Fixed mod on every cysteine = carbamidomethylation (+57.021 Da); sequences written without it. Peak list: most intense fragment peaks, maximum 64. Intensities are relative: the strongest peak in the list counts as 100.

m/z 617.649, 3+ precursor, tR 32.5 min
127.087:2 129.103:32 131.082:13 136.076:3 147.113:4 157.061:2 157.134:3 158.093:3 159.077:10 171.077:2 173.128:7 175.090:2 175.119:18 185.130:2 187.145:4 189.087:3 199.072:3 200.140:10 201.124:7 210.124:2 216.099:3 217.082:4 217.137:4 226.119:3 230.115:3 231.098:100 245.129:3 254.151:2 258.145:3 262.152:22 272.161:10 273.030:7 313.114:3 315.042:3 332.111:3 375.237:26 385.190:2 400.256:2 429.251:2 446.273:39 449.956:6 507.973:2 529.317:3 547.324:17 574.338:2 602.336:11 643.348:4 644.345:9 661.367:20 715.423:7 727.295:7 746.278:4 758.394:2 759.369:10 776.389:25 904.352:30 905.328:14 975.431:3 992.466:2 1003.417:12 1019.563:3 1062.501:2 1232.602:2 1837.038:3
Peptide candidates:
- AKSLAMLGSSEDNTALSR (very high, 98%)
Share of listed intensity explained: 50%
Bonds covered: 12 of 17
Organism: Homo sapiens
Order not shown by the fragments: A1-K2, S3-L4, A5-M6, G8-S9, S10-E11
Annotation: 175.12: y1 | 262.15: y2 | 375.24: y3 | 446.27: y4 | 547.32: y5 | 661.37: y6 | 776.39: y7 | 992.47: y9 | 200.14: b2 | 400.26: b4 | 602.34: b6 | 715.42: b7 | 158.09: y1-NH3 | 245.13: y2-NH3 | 429.25: y4-NH3 | 529.32: y5-H2O | 643.35: y6-H2O | 644.35: y6-NH3 | 759.37: y7-NH3 | 975.43: y9-NH3 | 574.34: a6 | 157.13: int LA-CO | 173.13: int SL-CO | 185.13: int LA | 189.09: int SE-CO | 199.07: int SE-H2O | 201.12: int SL | 216.10: int NT | 217.08: int SE | 254.15: int SLA-H2O | 258.15: int LGS | 272.16: int SLA | 332.11: int SED

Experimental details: Sample origin: Homo sapiens. Frag. method: HCD.